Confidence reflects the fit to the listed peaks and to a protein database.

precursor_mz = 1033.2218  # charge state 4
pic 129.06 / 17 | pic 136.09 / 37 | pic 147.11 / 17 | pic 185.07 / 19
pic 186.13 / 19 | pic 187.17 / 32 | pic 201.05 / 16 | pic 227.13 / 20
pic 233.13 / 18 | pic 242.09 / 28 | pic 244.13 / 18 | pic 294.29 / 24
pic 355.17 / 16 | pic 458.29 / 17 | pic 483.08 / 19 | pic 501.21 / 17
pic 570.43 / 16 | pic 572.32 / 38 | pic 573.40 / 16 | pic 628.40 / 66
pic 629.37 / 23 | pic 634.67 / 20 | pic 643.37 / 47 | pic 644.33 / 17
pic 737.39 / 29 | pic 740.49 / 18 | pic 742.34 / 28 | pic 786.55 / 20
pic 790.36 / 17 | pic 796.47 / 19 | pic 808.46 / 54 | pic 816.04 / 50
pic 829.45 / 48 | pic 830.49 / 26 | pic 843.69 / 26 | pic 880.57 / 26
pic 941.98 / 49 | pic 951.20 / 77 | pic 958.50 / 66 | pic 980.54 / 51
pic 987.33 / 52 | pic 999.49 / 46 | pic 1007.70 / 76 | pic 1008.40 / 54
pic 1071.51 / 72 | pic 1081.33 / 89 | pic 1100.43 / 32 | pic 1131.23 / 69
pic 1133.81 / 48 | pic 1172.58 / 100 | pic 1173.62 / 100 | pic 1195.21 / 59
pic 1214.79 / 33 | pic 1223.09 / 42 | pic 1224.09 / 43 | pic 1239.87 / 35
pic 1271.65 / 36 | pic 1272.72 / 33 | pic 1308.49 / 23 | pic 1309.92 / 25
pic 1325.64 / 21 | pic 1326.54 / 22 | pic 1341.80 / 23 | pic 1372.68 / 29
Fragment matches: y(1) +K (147.11); y(2) +F (294.29); y(4) +DY (572.32); y(5) +A (643.37); y(6) +V (742.34); y(7) +S (829.45); y(8) +E (958.50); y(9) +I (1071.51); y(10) +T (1172.58); y(11) +V (1271.65); y(22)(2+) (1223.09); b(2) +DQ (244.13); b(7) (796.47); b(11)(2+) (628.40); b(18)(2+) (1007.70); b(19)(2+) +F (1081.33); b(20)(2+) +V (1131.23); b(21)(2+) +Q (1195.21); b(22)(3+) +G (816.04); b(24)(2+) +LG (1308.49); y(1)-18 (129.06); b(2)-17 (227.13); b(14)(2+) or y(14)(2+) (786.55); imm(Y) (136.09); y(4) M+1 (573.40); y(5) M+1 (644.33); y(7) M+1 (830.49); y(11) M+1 (1272.72)
ID: DQGSRHDSEQDNSDN(deam)NTIFVQGLGENVTIESVADYFK
Certainty: very low
Also possible: DQGSRHDSEQDN(deam)SDNNTIFVQGLGENVTIESVADYFK (very low); DQGSRHDSEQDNSDNN(deam)TIFVQGLGENVTIESVADYFK (very low); DQGSRHDSEQ(deam)DNSDNNTIFVQGLGENVTIESVADYFK (very low)
Localization is not certain.
Measured neutral mass: 4128.858 Da

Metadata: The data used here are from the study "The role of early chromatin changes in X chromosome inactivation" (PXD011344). The sample material stems from Mus musculus. The study examines the order of chromatin and transcription changes during X chromosome loss of activity, induced by doxycycline-driven Xist expression in female mouse embryonic stem cells. To find HDAC3 interaction partners, anti-FLAG immunoprecipitations from endogenously 3xFLAG-tagged HDAC3 cells were compared with untagged parental cells by label-free mass spectrometry, in five replicates each. Conditions of this sample: strain: TX1072 female embryonic stem cell line or derived clone; material: embryonic stem cell nuclear extract; extract: anti-FLAG immunoprecipitation, on-bead digest. The digestion used trypsin. Instrument: Orbitrap Fusion (fragmentation by HCD). Low-resolution MS/MS; allow 0.5 m/z on fragment masses.